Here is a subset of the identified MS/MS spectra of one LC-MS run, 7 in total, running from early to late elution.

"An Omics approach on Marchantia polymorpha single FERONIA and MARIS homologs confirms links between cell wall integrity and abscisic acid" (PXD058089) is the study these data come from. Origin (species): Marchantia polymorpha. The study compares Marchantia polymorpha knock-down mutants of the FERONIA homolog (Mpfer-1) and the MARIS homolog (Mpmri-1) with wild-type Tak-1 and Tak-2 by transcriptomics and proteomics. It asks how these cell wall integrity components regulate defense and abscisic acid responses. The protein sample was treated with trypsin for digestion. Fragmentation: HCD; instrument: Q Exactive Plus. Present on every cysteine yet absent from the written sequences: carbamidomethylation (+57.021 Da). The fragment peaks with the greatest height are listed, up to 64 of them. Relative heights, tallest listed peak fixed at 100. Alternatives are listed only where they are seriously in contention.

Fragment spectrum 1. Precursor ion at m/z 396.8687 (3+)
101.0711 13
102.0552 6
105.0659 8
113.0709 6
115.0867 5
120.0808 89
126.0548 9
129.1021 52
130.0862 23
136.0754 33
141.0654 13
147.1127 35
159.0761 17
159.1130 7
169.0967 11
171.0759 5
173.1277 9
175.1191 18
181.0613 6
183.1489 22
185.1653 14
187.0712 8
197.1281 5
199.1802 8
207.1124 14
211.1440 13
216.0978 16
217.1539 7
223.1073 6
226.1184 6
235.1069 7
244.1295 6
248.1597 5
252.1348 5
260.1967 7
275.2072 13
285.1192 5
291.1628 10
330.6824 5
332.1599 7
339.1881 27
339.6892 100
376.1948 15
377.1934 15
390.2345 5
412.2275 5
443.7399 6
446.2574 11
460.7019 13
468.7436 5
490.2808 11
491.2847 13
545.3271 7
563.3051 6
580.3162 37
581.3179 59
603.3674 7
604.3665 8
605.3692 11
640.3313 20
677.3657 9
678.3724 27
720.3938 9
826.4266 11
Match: FSQSVSYDKK (99%)
Precursor error: +1.7 ppm; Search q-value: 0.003
Annotated peaks:
101.0711 13 immonium Q
102.0552 6 ?
105.0659 8 ?
113.0709 6 ?
115.0867 5 ?
120.0808 89 immonium F
126.0548 9 ?
129.1021 52 y1-H2O
130.0862 23 y1-NH3
136.0754 33 immonium Y
141.0654 13 ?
147.1127 35 y1
159.0761 17 ?
159.1130 7 ?
169.0967 11 ?
171.0759 5 ?
173.1277 9 ?
175.1191 18 ?
181.0613 6 ?
183.1489 22 ?
185.1653 14 ?
187.0712 8 ?
197.1281 5 ?
199.1802 8 ?
207.1124 14 a2
211.1440 13 ?
216.0978 16 ?
217.1539 7 ?
223.1073 6 ?
226.1184 6 ?
235.1069 7 b2
244.1295 6 ?
248.1597 5 ?
252.1348 5 ?
260.1967 7 ?
275.2072 13 y2
285.1192 5 ?
291.1628 10 ?
330.6824 5 ?
332.1599 7 ?
339.1881 27 ?
339.6892 100 ?
376.1948 15 ?
377.1934 15 ?
390.2345 5 y3
412.2275 5 ?
443.7399 6 ?
446.2574 11 ?
460.7019 13 ?
468.7436 5 y8-H2O²⁺
490.2808 11 ?
491.2847 13 ?
545.3271 7 ?
563.3051 6 ?
580.3162 37 ?
581.3179 59 ?
603.3674 7 ?
604.3665 8 ?
605.3692 11 ?
640.3313 20 y5
677.3657 9 ?
678.3724 27 ?
720.3938 9 ?
826.4266 11 y7

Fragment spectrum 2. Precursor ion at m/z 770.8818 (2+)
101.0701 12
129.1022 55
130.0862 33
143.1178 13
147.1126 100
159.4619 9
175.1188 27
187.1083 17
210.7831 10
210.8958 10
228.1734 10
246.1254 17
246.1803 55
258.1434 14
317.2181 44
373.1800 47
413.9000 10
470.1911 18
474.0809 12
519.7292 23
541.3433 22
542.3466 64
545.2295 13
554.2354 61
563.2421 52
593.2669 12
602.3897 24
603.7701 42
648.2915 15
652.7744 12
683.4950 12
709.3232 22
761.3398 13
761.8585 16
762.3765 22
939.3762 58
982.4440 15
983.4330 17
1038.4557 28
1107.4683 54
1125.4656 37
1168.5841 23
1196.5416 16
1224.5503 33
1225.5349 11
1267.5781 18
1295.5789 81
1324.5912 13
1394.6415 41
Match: RTDGYSGSDVSVAVK (99%)
Precursor error: -2.5 ppm; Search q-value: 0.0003
Annotated peaks:
101.0701 12 ?
129.1022 55 y1-H2O
130.0862 33 y1-NH3
143.1178 13 ?
147.1126 100 y1
159.4619 9 ?
175.1188 27 ?
187.1083 17 internal VS
210.7831 10 ?
210.8958 10 ?
228.1734 10 ?
246.1254 17 ?
246.1803 55 y2
258.1434 14 internal SVA
317.2181 44 y3
373.1800 47 b3
413.9000 10 ?
470.1911 18 b9²⁺
474.0809 12 ?
519.7292 23 b10²⁺
541.3433 22 ?
542.3466 64 ?
545.2295 13 ?
554.2354 61 b11-H2O²⁺
563.2421 52 b11²⁺
593.2669 12 b5
602.3897 24 y6
603.7701 42 b12-H2O²⁺
648.2915 15 b13²⁺
652.7744 12 ?
683.4950 12 ?
709.3232 22 ?
761.3398 13 ?
761.8585 16 ?
762.3765 22 precursor-NH3²⁺
939.3762 58 b9
982.4440 15 ?
983.4330 17 ?
1038.4557 28 b10
1107.4683 54 b11-H2O
1125.4656 37 b11
1168.5841 23 y12
1196.5416 16 ?
1224.5503 33 b12
1225.5349 11 ?
1267.5781 18 ?
1295.5789 81 b13
1324.5912 13 ?
1394.6415 41 b14

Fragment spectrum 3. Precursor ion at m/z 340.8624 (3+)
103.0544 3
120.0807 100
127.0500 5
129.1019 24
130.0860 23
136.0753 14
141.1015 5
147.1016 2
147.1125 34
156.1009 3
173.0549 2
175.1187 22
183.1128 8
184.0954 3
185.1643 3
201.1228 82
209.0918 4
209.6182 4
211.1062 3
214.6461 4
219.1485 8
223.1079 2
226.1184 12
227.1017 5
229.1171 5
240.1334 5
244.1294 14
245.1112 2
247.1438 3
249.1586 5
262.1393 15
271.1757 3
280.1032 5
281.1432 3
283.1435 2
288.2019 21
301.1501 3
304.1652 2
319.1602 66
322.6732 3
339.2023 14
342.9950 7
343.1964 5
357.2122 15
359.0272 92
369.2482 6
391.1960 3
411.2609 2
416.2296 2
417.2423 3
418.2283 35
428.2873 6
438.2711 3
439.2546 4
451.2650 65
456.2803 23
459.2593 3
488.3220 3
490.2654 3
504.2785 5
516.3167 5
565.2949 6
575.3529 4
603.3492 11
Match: DKIVFVGDK (99%)
Precursor error: +0.2 ppm; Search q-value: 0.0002
Annotated peaks:
103.0544 3 ?
120.0807 100 immonium F
127.0500 5 ?
129.1019 24 y1-H2O
130.0860 23 y1-NH3
136.0753 14 ?
141.1015 5 ?
147.1016 2 ?
147.1125 34 y1
156.1009 3 ?
173.0549 2 internal GD
175.1187 22 ?
183.1128 8 ?
184.0954 3 ?
185.1643 3 ?
201.1228 82 ?
209.0918 4 ?
209.6182 4 y4²⁺
211.1062 3 ?
214.6461 4 ?
219.1485 8 internal VF-CO
223.1079 2 ?
226.1184 12 b2-H2O
227.1017 5 b2-NH3
229.1171 5 ?
240.1334 5 ?
244.1294 14 b2
245.1112 2 y2-NH3
247.1438 3 internal VF
249.1586 5 ?
262.1393 15 y2
271.1757 3 ?
280.1032 5 ?
281.1432 3 ?
283.1435 2 ?
288.2019 21 ?
301.1501 3 y3-H2O
304.1652 2 internal FVG
319.1602 66 y3
322.6732 3 ?
339.2023 14 b3-H2O
342.9950 7 ?
343.1964 5 b6-NH3²⁺
357.2122 15 b3
359.0272 92 ?
369.2482 6 ?
391.1960 3 ?
411.2609 2 ?
416.2296 2 ?
417.2423 3 ?
418.2283 35 y4
428.2873 6 a4
438.2711 3 b4-H2O
439.2546 4 b4-NH3
451.2650 65 ?
456.2803 23 b4
459.2593 3 ?
488.3220 3 internal KIVF
490.2654 3 ?
504.2785 5 ?
516.3167 5 ?
565.2949 6 y5
575.3529 4 a5
603.3492 11 b5

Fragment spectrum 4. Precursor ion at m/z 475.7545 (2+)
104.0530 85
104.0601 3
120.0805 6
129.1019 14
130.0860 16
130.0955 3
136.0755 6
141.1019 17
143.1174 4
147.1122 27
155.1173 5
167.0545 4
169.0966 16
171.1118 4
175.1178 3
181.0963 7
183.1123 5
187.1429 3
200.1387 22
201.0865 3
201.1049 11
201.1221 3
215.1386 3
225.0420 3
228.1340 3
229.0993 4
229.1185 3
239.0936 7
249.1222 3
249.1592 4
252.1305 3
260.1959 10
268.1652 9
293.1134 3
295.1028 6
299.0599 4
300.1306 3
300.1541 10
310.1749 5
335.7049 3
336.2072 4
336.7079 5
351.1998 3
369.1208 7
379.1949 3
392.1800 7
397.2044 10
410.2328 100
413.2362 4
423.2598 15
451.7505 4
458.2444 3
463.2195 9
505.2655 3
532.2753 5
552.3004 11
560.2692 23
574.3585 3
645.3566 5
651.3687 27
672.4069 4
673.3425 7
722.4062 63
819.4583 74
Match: MPAVEYIK (99%)
Precursor error: +0.2 ppm; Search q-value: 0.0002
Annotated peaks:
104.0530 85 immonium M
104.0601 3 ?
120.0805 6 ?
129.1019 14 y1-H2O
130.0860 16 y1-NH3
130.0955 3 ?
136.0755 6 immonium Y
141.1019 17 internal PA-CO
143.1174 4 internal AV-CO
147.1122 27 y1
155.1173 5 ?
167.0545 4 ?
169.0966 16 internal PA
171.1118 4 internal AV
175.1178 3 ?
181.0963 7 ?
183.1123 5 ?
187.1429 3 ?
200.1387 22 ?
201.0865 3 ?
201.1049 11 a2
201.1221 3 internal VE-CO
215.1386 3 ?
225.0420 3 ?
228.1340 3 ?
229.0993 4 b2
229.1185 3 internal VE
239.0936 7 ?
249.1222 3 ?
249.1592 4 ?
252.1305 3 ?
260.1959 10 y2
268.1652 9 internal PAV
293.1134 3 internal EY
295.1028 6 ?
299.0599 4 ?
300.1306 3 ?
300.1541 10 internal AVE
310.1749 5 ?
335.7049 3 ?
336.2072 4 ?
336.7079 5 ?
351.1998 3 ?
369.1208 7 ?
379.1949 3 ?
392.1800 7 internal VEY
397.2044 10 internal PAVE
410.2328 100 y7²⁺
413.2362 4 ?
423.2598 15 y3
451.7505 4 ?
458.2444 3 ?
463.2195 9 internal AVEY
505.2655 3 internal VEYI
532.2753 5 ?
552.3004 11 y4
560.2692 23 internal PAVEY
574.3585 3 ?
645.3566 5 ?
651.3687 27 y5
672.4069 4 ?
673.3425 7 ?
722.4062 63 y6
819.4583 74 y7

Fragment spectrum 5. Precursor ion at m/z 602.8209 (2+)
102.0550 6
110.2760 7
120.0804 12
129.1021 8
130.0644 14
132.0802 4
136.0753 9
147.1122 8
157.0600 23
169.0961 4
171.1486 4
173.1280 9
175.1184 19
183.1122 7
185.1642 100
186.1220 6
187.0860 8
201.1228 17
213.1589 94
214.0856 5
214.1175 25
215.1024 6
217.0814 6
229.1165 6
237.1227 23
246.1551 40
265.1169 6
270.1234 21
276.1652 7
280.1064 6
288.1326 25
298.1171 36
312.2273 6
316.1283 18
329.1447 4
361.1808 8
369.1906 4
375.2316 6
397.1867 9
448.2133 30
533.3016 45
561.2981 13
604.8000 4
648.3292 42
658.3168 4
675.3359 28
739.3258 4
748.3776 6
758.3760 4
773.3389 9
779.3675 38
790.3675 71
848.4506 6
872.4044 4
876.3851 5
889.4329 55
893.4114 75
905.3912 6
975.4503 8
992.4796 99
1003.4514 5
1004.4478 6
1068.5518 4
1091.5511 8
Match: LVVNMDGTVTR (99%)
Precursor error: -0.8 ppm; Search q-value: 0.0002
Annotated peaks:
102.0550 6 ?
110.2760 7 ?
120.0804 12 ?
129.1021 8 ?
130.0644 14 ?
132.0802 4 ?
136.0753 9 ?
147.1122 8 ?
157.0600 23 ?
169.0961 4 ?
171.1486 4 ?
173.1280 9 internal TV-CO
175.1184 19 y1
183.1122 7 internal TV-H2O
185.1642 100 a2
186.1220 6 internal VN-CO
187.0860 8 ?
201.1228 17 internal TV
213.1589 94 b2
214.0856 5 ?
214.1175 25 internal VN
215.1024 6 ?
217.0814 6 ?
229.1165 6 ?
237.1227 23 ?
246.1551 40 ?
265.1169 6 ?
270.1234 21 ?
276.1652 7 y2
280.1064 6 ?
288.1326 25 ?
298.1171 36 ?
312.2273 6 b3
316.1283 18 ?
329.1447 4 ?
361.1808 8 ?
369.1906 4 ?
375.2316 6 y3
397.1867 9 ?
448.2133 30 ?
533.3016 45 y5
561.2981 13 ?
604.8000 4 ?
648.3292 42 y6
658.3168 4 ?
675.3359 28 ?
739.3258 4 ?
748.3776 6 ?
758.3760 4 ?
773.3389 9 ?
779.3675 38 y7
790.3675 71 ?
848.4506 6 ?
872.4044 4 ?
876.3851 5 y8-NH3
889.4329 55 ?
893.4114 75 y8
905.3912 6 ?
975.4503 8 y9-NH3
992.4796 99 y9
1003.4514 5 ?
1004.4478 6 ?
1068.5518 4 ?
1091.5511 8 y10

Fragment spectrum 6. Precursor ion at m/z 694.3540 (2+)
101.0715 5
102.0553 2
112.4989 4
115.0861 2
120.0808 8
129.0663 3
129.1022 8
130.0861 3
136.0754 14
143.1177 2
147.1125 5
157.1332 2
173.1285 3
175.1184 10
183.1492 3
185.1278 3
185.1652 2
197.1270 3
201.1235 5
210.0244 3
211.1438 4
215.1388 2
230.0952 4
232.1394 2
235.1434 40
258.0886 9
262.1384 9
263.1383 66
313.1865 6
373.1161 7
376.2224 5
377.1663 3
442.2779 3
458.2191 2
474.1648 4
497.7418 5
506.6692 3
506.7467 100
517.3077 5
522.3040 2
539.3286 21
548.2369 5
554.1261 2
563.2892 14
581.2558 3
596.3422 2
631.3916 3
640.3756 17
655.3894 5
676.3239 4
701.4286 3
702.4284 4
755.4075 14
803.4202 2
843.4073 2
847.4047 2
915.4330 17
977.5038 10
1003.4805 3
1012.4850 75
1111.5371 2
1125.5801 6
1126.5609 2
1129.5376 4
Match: VYLPCDTPPGLR (99%)
Precursor error: -2.2 ppm; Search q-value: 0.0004
Annotated peaks:
101.0715 5 ?
102.0553 2 ?
112.4989 4 ?
115.0861 2 ?
120.0808 8 ?
129.0663 3 ?
129.1022 8 ?
130.0861 3 ?
136.0754 14 immonium Y
143.1177 2 ?
147.1125 5 ?
157.1332 2 ?
173.1285 3 ?
175.1184 10 y1
183.1492 3 internal LP-CO
185.1278 3 ?
185.1652 2 ?
197.1270 3 ?
201.1235 5 ?
210.0244 3 ?
211.1438 4 internal LP
215.1388 2 ?
230.0952 4 internal PC-CO
232.1394 2 ?
235.1434 40 a2
258.0886 9 internal PC
262.1384 9 ?
263.1383 66 b2
313.1865 6 ?
373.1161 7 internal PCD
376.2224 5 b3
377.1663 3 ?
442.2779 3 y4
458.2191 2 y8²⁺
474.1648 4 internal PCDT
497.7418 5 y9-H2O²⁺
506.6692 3 ?
506.7467 100 y9²⁺
517.3077 5 ?
522.3040 2 y5-NH3
539.3286 21 y5
548.2369 5 ?
554.1261 2 ?
563.2892 14 y10²⁺
581.2558 3 ?
596.3422 2 ?
631.3916 3 ?
640.3756 17 y6
655.3894 5 ?
676.3239 4 ?
701.4286 3 ?
702.4284 4 ?
755.4075 14 y7
803.4202 2 ?
843.4073 2 ?
847.4047 2 ?
915.4330 17 y8
977.5038 10 ?
1003.4805 3 ?
1012.4850 75 y9
1111.5371 2 ?
1125.5801 6 ?
1126.5609 2 ?
1129.5376 4 ?

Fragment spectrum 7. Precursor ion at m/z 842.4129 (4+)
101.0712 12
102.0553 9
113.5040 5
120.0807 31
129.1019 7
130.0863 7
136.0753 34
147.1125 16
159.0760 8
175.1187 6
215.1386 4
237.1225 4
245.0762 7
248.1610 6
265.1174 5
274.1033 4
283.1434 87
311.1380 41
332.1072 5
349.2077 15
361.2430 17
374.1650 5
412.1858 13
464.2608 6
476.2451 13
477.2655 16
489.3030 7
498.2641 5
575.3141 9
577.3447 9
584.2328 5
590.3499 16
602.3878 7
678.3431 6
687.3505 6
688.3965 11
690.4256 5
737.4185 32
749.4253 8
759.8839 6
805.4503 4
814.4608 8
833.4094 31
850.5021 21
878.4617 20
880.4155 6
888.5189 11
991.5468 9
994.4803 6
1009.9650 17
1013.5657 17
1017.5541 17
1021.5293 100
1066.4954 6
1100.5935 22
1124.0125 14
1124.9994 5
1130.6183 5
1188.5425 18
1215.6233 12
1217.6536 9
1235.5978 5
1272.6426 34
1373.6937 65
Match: GDSPVEAPKEEPKPTPEDDLDELEM(+15.99)LQTLK (90%)
Precursor error: +4.5 ppm; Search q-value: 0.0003
Annotated peaks:
101.0712 12 immonium Q
102.0553 9 immonium E
113.5040 5 ?
120.0807 31 ?
129.1019 7 y1-H2O
130.0863 7 y1-NH3
136.0753 34 ?
147.1125 16 y1
159.0760 8 ?
175.1187 6 ?
215.1386 4 ?
237.1225 4 ?
245.0762 7 ?
248.1610 6 ?
265.1174 5 ?
274.1033 4 ?
283.1434 87 ?
311.1380 41 ?
332.1072 5 ?
349.2077 15 ?
361.2430 17 y3
374.1650 5 ?
412.1858 13 ?
464.2608 6 ?
476.2451 13 ?
477.2655 16 ?
489.3030 7 y4
498.2641 5 ?
575.3141 9 ?
577.3447 9 ?
584.2328 5 ?
590.3499 16 ?
602.3878 7 y5
678.3431 6 ?
687.3505 6 ?
688.3965 11 ?
690.4256 5 ?
737.4185 32 ?
749.4253 8 y6
759.8839 6 ?
805.4503 4 ?
814.4608 8 y7-CH4SO
833.4094 31 ?
850.5021 21 ?
878.4617 20 y7
880.4155 6 ?
888.5189 11 ?
991.5468 9 y8
994.4803 6 ?
1009.9650 17 b19²⁺
1013.5657 17 ?
1017.5541 17 ?
1021.5293 100 ?
1066.4954 6 b20²⁺
1100.5935 22 ?
1124.0125 14 b21²⁺
1124.9994 5 ?
1130.6183 5 ?
1188.5425 18 b22²⁺
1215.6233 12 ?
1217.6536 9 ?
1235.5978 5 y10
1272.6426 34 ?
1373.6937 65 ?